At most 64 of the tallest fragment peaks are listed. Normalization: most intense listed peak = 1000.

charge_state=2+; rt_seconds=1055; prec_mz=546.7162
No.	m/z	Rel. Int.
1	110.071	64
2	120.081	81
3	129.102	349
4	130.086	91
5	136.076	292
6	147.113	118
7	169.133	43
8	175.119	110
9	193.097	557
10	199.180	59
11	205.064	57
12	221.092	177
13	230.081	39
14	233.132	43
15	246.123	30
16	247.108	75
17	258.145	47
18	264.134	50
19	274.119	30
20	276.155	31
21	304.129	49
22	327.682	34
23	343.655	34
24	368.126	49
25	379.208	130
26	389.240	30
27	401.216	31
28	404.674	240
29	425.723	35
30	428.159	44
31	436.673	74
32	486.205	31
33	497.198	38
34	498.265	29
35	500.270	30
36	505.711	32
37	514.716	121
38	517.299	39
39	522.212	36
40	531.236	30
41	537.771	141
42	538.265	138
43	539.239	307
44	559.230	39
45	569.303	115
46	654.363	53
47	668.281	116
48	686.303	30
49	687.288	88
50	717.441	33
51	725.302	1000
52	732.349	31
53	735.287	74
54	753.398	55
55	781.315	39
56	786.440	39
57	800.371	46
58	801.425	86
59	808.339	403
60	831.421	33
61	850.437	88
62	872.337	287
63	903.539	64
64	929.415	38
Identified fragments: 175.12 y1, 379.21 y3, 539.24 y4, 668.28 y5, 725.30 y6, 872.34 y7, 436.67 y7^2, 221.09 b2, 368.13 b3, 522.21 y4-NH3, 808.34 y7-CH4SO, 404.67 y7-CH4SO^2, 428.16 y7-NH3^2, 304.13 b3-CH4SO, 193.10 a2, 514.72 p-CH4SO^2, 205.06 int(M[Oxidation]G), 120.08 immonium F, 136.08 immonium Y
Possible peptides:
1. GYM[Oxidation]GEC[Carbamidomethyl]GFR (99%)
Modifications: oxidation on M3 and carbamidomethylation on C6; Calculated mass: 1091.4165 Da; Precursor error: +1.3 ppm; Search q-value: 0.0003; From protein: Alanine aminotransferase 1 (GPT, P24298); Organism: Homo sapiens; Residues the ladder does not order: G1-Y2, G7-F8

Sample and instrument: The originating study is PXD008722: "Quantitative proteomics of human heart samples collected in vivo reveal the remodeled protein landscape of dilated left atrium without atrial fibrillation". The sample analysed here came from Homo sapiens. Sample details: material: right atrium biopsy; clinical group: mitral valve regurgitation; fraction: 6. The protein sample was treated with trypsin for digestion. Instrument: Q Exactive (fragmentation by HCD).